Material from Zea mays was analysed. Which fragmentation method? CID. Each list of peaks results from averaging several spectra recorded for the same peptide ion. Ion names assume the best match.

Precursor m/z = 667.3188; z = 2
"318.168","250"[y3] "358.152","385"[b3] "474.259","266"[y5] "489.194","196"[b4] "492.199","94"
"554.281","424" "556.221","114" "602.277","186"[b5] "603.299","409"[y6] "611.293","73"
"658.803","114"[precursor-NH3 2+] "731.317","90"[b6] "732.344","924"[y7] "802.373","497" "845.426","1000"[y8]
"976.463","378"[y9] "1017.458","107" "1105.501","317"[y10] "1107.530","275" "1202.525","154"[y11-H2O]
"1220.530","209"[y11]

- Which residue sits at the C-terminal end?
  Lysine, K.

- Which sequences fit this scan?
  IDEMLEEGVGNK
Confidence: almost certain, 99%
Other contenders: none in contention